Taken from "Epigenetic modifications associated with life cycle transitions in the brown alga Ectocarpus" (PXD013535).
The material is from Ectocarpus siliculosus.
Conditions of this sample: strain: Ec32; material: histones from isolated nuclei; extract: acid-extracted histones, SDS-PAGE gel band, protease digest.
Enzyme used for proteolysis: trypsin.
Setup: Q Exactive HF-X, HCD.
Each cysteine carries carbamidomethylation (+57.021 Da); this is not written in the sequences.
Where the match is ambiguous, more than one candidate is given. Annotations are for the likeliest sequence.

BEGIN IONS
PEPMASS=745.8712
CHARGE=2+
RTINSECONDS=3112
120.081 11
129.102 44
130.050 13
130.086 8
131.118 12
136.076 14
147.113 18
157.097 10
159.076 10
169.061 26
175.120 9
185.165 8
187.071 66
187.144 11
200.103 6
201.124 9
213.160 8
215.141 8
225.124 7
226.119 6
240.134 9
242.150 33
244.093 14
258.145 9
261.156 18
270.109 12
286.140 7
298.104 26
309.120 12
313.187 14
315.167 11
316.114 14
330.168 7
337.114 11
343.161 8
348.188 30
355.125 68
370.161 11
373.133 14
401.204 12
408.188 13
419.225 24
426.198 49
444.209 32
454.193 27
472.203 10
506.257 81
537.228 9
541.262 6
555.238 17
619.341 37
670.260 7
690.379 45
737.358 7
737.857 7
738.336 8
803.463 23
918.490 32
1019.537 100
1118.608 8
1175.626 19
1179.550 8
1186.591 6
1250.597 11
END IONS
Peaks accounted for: 147.113: y1, 261.156: y2, 348.188: y3, 419.225: y4, 506.257: y5, 619.341: y6, 690.379: y7, 803.463: y8, 918.490: y9, 1019.537: y10, 1118.608: y11, 1175.626: y12, 187.071: b2, 316.114: b3, 373.133: b4, 472.203: b5, 129.102: y1-H2O, 130.086: y1-NH3, 169.061: b2-H2O, 298.104: b3-H2O, 355.125: b4-H2O, 454.193: b5-H2O, 555.238: b6-H2O, 159.076: a2, 444.209: a5, 737.358: prec-NH3 2+, 157.097: internal-GV, 201.124: internal-VT, 240.134: internal-GVT-H2O, 244.093: internal-GEG, 258.145: internal-GVT, 286.140: internal-EGV, 330.168: internal-TDL, 343.161: internal-GEGV, 401.204: internal-TDLA, 737.857: prec-NH3 2+ M+1
Sequence: EGEGVTDLAISASNK
Est. probability: 99%
Modified residues: none; Molecular formula: C61H103N17O26; Bonds covered: 13 of 14; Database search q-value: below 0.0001; Protein match: beta-ketoacyl-[acyl-carrier-protein] synthase III (KAS, D8LRQ3); Residues: 119-133; Taxon: Ectocarpus siliculosus; Observed mass: 1489.728 Da; Residues the ladder does not order: E1-G2